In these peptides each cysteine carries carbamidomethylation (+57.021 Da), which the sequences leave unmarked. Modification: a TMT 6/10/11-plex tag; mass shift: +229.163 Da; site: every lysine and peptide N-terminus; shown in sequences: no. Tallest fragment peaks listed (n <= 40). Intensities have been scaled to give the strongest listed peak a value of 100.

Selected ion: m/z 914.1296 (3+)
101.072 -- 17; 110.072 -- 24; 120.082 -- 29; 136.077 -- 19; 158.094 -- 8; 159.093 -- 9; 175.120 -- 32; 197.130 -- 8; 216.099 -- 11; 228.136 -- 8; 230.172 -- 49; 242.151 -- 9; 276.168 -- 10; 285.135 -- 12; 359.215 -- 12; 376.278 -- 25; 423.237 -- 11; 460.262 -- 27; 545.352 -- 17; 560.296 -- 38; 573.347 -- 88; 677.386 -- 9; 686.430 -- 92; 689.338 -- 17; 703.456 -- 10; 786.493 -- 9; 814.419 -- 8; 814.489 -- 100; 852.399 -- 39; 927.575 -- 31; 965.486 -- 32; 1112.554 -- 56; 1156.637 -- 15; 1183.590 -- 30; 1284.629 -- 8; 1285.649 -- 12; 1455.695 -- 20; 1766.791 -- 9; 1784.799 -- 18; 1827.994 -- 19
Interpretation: ETLLQLNDEGNTAFLYEHFTR
Conf.: 99%
Mods: only the fixed ones | Chemical formula: C120[13C]4H187N30[15N]O39 | Calculated monoisotopic mass: 2739.3707 Da | Mass error: -1.4 ppm | Share of listed intensity explained: 87% | Bonds covered: 18 of 20 | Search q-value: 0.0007 | Observed mass: 2739.367 Da
Annotation: b5 at 814.489; b4 at 686.430; b3 at 573.347; y8 at 1112.554; tag ion at 230.172; y6 at 852.399; y4 at 560.296; y7 at 965.486; y1 at 175.120; b6 at 927.575; y9 at 1183.590; immonium F at 120.082; b2 at 460.262; immonium H at 110.072; y12 at 1455.695; immonium Y at 136.077; immonium Q at 101.072; a3 at 545.352; y5 at 689.338; b8 at 1156.637; internal HF at 285.135; b1 at 359.215; y3 at 423.237; internal NT at 216.099; y2 at 276.168; internal LQ at 242.151; a5 at 786.493; internal LN at 228.136; y10 at 1284.629; y1-NH3 at 158.094

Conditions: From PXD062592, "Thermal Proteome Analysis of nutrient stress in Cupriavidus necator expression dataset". In terms of species, the sample is from Cupriavidus necator H16. Conditions of this sample: strain: H16; material: cells. The protein sample was treated with trypsin for digestion. Mass spectrometer: Q Exactive. Fragment m/z values are singly charged equivalents where a charge could be assigned, and as recorded otherwise.